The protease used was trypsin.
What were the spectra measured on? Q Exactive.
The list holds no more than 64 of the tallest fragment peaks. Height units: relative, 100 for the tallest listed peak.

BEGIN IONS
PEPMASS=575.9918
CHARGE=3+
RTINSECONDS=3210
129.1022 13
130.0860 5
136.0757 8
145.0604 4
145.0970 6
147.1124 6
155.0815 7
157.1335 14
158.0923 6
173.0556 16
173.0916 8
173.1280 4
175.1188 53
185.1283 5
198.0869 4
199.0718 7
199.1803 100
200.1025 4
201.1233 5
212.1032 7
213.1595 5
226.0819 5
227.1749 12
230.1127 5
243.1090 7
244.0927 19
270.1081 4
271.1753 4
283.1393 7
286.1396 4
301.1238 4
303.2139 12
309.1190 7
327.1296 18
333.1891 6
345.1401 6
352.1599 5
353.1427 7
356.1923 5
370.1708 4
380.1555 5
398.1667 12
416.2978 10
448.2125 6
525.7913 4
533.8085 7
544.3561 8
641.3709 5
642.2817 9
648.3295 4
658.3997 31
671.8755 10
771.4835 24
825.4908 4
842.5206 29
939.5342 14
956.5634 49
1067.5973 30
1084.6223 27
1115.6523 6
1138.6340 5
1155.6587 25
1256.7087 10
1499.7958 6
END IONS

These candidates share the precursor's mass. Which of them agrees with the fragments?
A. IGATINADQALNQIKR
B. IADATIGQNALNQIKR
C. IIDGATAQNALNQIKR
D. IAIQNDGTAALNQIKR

(C)

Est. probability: 0.99
Assignments: 175.12 y1 | 303.21 y2 | 416.30 y3 | 544.36 y4 | 658.40 y5 | 771.48 y6 | 842.52 y7 | 956.56 y8 | 1084.62 y9 | 1155.66 y10 | 1256.71 y11 | 1499.80 y14 | 227.17 b2 | 158.09 y1-NH3 | 641.37 y5-NH3 | 825.49 y7-NH3 | 939.53 y8-NH3 | 1067.60 y9-NH3 | 1138.63 y10-NH3 | 199.18 a2 | 145.06 internal-DG-CO | 145.10 internal-AT-CO | 155.08 internal-AT-H2O | 157.13 internal-AL-CO | 173.06 internal-DG | 173.09 internal-AT | 185.13 internal-AL | 200.10 internal-AQ | 212.10 internal-GAT-H2O | 230.11 internal-GAT | 243.11 internal-QN | 244.09 internal-DGA | 286.14 internal-IDG | 345.14 internal-DGAT | 356.19 internal-LNQ